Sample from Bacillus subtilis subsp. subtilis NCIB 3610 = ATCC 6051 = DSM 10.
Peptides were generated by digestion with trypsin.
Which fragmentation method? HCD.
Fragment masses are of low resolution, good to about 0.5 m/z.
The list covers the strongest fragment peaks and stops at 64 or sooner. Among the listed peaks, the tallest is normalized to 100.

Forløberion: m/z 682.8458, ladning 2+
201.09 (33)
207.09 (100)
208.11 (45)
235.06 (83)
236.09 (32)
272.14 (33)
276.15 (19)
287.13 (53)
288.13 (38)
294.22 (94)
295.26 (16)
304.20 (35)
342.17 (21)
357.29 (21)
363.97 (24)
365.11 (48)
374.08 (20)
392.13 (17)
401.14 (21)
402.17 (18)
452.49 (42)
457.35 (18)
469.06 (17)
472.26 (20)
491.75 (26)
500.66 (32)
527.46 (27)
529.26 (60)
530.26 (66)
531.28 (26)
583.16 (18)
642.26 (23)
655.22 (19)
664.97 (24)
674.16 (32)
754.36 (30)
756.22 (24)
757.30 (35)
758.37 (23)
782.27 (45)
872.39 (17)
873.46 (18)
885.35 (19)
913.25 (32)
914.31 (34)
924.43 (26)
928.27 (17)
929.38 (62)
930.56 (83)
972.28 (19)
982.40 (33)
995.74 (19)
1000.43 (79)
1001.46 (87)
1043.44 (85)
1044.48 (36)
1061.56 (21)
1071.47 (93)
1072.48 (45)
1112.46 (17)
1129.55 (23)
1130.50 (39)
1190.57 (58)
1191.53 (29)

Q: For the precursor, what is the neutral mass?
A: 1363.677 Da. Working: subtract the proton mass 1.00728 from the m/z, then multiply by 2.

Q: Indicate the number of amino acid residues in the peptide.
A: A total of 11 residues.

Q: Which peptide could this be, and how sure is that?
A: FRFPSFMSAFK
Confidence: 99%
Other possibilities: none

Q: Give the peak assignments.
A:
294.22 y2
1071.47 b9
1000.43 b8
530.26 b4-H2O
287.13 b2-NH3
365.11 y3
1072.48 b9 13C
782.27 b6
304.20 b2
914.31 y8
982.40 b8-H2O
674.16 parent-H2O²⁺
913.25 b7
754.36 a6
1061.56 y9
276.15 a2 or y2-H2O
583.16 y5

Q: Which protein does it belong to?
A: Ribonucleoside-diphosphate reductase NrdEB subunit alpha (nrdEB, O31875), residues 88 to 98; it is shared, with other genes numbering 3.

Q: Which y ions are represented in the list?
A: y2, y3, y5, y8 and y9.

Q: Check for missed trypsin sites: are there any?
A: missed=1; after R2.

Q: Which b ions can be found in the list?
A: b2, b6, b7, b8 and b9.